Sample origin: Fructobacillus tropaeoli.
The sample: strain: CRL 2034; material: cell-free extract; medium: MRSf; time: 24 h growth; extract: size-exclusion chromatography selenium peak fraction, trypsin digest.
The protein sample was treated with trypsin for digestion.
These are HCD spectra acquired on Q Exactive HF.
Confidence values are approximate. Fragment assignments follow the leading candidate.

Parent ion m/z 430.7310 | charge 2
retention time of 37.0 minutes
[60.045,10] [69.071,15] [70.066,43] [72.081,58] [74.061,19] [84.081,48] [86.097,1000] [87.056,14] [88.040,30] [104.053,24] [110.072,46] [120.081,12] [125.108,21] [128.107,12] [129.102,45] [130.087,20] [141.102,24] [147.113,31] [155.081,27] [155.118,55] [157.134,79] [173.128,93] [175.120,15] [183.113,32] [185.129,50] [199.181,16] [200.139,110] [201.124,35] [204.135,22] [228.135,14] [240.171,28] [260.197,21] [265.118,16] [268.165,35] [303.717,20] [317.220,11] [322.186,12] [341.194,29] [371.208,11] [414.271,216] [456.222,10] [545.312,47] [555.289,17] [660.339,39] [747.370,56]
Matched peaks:
147.113,y1 +K
260.197,y2 +I
317.220,y3 +G
414.271,y4 +P
545.312,y5 +M
660.339,y6 +D
747.370,y7 +S
201.124,b2 +LS
129.102,y1-H2O
130.087,y1-NH3
183.113,b2-H2O
173.128,a2
155.081,internal PG
268.165,internal PGI
60.045,immonium S
70.066,immonium P
84.081,immonium K-NH3
86.097,immonium L/I
88.040,immonium D
104.053,immonium M
First choice: LSDMPGIK
Assignment confidence: very strong, 99%
Mods: none
Chemical formula: C37H65N9O12S
Calculated mass: 859.4473 Da
Precursor mass error: +0.1 ppm
Bond coverage: 7 of 7